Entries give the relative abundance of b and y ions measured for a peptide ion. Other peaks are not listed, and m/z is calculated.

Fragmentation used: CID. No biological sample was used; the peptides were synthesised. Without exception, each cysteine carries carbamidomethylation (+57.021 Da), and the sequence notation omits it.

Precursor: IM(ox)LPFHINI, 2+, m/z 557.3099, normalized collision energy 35
picco 1000.53: 67 y(8)
picco 982.52: 46 b(8)
picco 868.47: 215 b(7)
picco 853.49: 990 y(7)
picco 755.39: 117 b(6)
picco 740.41: 999 y(6)
picco 643.36: 31 y(5)
picco 618.33: 33 b(5)
picco 500.77: 202 y(8)²⁺
picco 496.29: 81 y(4)
picco 471.26: 6 b(4)
picco 434.74: 40 b(7)²⁺
picco 427.25: 19 y(7)²⁺
picco 378.20: 50 b(6)²⁺
picco 374.21: 411 b(3)
picco 370.71: 4 y(6)²⁺
picco 359.23: 41 y(3)
picco 322.18: 1 y(5)²⁺
picco 261.13: 598 b(2)
picco 248.65: 1 y(4)²⁺
picco 246.14: 86 y(2)

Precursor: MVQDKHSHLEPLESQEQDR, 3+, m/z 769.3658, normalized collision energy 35
picco 1567.73: 1 y(13)
picco 1544.75: 2 b(13)
picco 1415.71: 2 b(12)
picco 1343.64: 59 y(11)
picco 1302.63: 1 b(11)
picco 1230.56: 155 y(10)
picco 1205.57: 212 b(10)
picco 1101.52: 884 y(9)
picco 1088.02: 46 y(18)²⁺
picco 1076.53: 64 b(9)
picco 1066.49: 155 b(18)²⁺
picco 1038.49: 182 y(17)²⁺
picco 1008.98: 40 b(17)²⁺
picco 1004.46: 59 y(8)
picco 974.46: 138 y(16)²⁺
picco 963.45: 52 b(8)
picco 916.95: 127 y(15)²⁺
picco 891.38: 248 y(7)
picco 880.43: 58 b(15)²⁺
picco 852.90: 256 y(14)²⁺
picco 826.39: 43 b(7)
picco 784.37: 63 y(13)²⁺
picco 762.34: 168 y(6)
picco 740.85: 124 y(12)²⁺
picco 739.36: 145 b(6)
picco 708.36: 172 b(12)²⁺
picco 675.31: 57 y(5)
picco 672.33: 49 y(11)²⁺
picco 651.82: 54 b(11)²⁺
picco 615.78: 24 y(10)²⁺
picco 603.29: 999 b(10)²⁺
picco 602.30: 43 b(5)
picco 551.26: 372 y(9)²⁺
picco 547.25: 87 y(4)
picco 538.77: 247 b(9)²⁺
picco 482.23: 69 b(8)²⁺
picco 474.20: 72 b(4)
picco 446.19: 11 y(7)²⁺
picco 418.20: 42 y(3)
picco 370.18: 10 b(6)²⁺
picco 359.17: 30 b(3)
picco 338.16: 12 y(5)²⁺
picco 301.65: 7 b(5)²⁺
picco 290.15: 22 y(2)
picco 274.13: 4 y(4)²⁺
picco 231.12: 21 b(2)

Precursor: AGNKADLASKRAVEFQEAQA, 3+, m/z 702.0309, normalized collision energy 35
picco 1558.83: 1 b(15)
picco 1411.77: 1 b(14)
picco 1363.70: 1 y(12)
picco 1282.72: 2 b(13)
picco 1276.66: 1 y(11)
picco 1183.65: 4 b(12)
picco 1148.57: 2 y(10)
picco 1112.62: 1 b(11)
picco 1017.02: 5 y(19)²⁺
picco 1008.02: 46 b(19)²⁺
picco 992.47: 3 y(9)
picco 988.51: 12 y(18)²⁺
picco 956.52: 8 b(10)
picco 943.99: 999 b(18)²⁺
picco 931.49: 24 y(17)²⁺
picco 921.43: 9 y(8)
picco 908.47: 432 b(17)²⁺
picco 867.44: 77 y(16)²⁺
picco 843.95: 145 b(16)²⁺
picco 831.93: 25 y(15)²⁺
picco 828.42: 17 b(9)
picco 822.36: 13 y(7)
picco 779.92: 74 b(15)²⁺
picco 774.41: 64 y(14)²⁺
picco 741.39: 53 b(8)
picco 717.87: 4 y(13)²⁺
picco 706.39: 38 b(14)²⁺
picco 693.32: 53 y(6)
picco 682.35: 24 y(12)²⁺
picco 670.35: 79 b(7)
picco 641.86: 123 b(13)²⁺
picco 592.33: 44 b(12)²⁺
picco 574.79: 18 y(10)²⁺
picco 557.27: 88 b(6)
picco 546.25: 15 y(5)
picco 442.24: 14 b(5)
picco 418.19: 7 y(4)
picco 371.20: 20 b(4)
picco 371.20: 20 b(8)²⁺
picco 289.15: 11 y(3)
picco 279.14: 2 b(6)²⁺
picco 243.11: 7 b(3)
picco 221.62: 1 b(5)²⁺
picco 218.11: 21 y(2)

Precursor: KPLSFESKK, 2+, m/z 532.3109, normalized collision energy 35
picco 935.52: 999 y(8)
picco 917.51: 672 b(8)
picco 838.47: 253 y(7)
picco 789.41: 195 b(7)
picco 725.38: 281 y(6)
picco 702.38: 228 b(6)
picco 638.35: 74 y(5)
picco 573.34: 46 b(5)
picco 491.28: 116 y(4)
picco 468.26: 751 y(8)²⁺
picco 459.26: 146 b(8)²⁺
picco 426.27: 76 b(4)
picco 419.74: 86 y(7)²⁺
picco 395.21: 32 b(7)²⁺
picco 363.20: 47 y(6)²⁺
picco 362.24: 154 y(3)
picco 351.69: 25 b(6)²⁺
picco 339.24: 58 b(3)
picco 287.17: 35 b(5)²⁺
picco 275.21: 53 y(2)
picco 246.14: 35 y(4)²⁺
picco 226.15: 104 b(2)
picco 213.64: 8 b(4)²⁺